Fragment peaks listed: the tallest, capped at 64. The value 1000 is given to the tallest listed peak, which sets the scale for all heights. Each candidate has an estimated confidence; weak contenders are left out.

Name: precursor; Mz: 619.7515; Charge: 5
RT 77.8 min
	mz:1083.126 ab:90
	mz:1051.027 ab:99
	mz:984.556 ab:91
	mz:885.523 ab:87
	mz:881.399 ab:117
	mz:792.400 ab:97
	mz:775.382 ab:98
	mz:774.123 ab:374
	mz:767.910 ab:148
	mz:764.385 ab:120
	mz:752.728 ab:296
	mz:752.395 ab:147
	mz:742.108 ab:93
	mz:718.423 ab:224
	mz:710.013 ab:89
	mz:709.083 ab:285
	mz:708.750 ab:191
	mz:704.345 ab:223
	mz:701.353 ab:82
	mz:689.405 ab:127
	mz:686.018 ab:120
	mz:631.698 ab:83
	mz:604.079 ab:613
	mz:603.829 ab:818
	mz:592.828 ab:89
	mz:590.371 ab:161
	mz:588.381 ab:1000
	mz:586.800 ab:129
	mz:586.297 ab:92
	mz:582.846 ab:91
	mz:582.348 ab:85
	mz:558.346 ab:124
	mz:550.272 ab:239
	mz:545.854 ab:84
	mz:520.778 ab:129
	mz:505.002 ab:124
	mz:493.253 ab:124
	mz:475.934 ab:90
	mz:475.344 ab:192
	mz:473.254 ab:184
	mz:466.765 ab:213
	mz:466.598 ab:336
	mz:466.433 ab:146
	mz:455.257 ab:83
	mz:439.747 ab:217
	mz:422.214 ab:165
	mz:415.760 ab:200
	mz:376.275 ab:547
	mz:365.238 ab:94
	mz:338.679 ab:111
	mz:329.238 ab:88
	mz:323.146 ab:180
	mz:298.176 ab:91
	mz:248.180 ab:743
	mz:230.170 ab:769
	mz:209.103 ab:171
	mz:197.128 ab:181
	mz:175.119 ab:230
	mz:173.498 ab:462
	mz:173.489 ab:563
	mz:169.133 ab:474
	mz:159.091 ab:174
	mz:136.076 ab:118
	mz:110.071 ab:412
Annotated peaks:
* 175.119 = y_1 +R
* 718.423 = y_12 2+
* 708.750 = y_16 3+
* 774.123 = y_18 3+ +PV
* 209.103 = b_2 +AH
* 323.146 = b_3 +N
* 422.214 = b_4 +V
* 493.253 = b_5 +A
* 550.272 = b_6 +G
* 704.345 = b_8 +PG
* 775.382 = b_9 +A
* 110.071 = imm H
* 230.170 = tag ion
* 709.083 = y_16 3+ 13C
Best candidate: AHNVAGPGAPVTTK(+229.16)EPVTVQEILQRPR
Estimated confidence: 90%
Mods: a TMT 6/10/11-plex tag on K14
Precursor mass error: -1.3 ppm
Intensity explained: 26%
Backbone bonds with an ion: 10 of 26
Precursor neutral mass: 3093.721 Da
Order taken from the database: A1-H2, P7-G8, P10-V11, T12-E15, P16-P26

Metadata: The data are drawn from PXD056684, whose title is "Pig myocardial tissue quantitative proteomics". Source organism: Sus scrofa domesticus. Enzyme used for proteolysis: trypsin. Spectra from Orbitrap Fusion, fragmentation method HCD.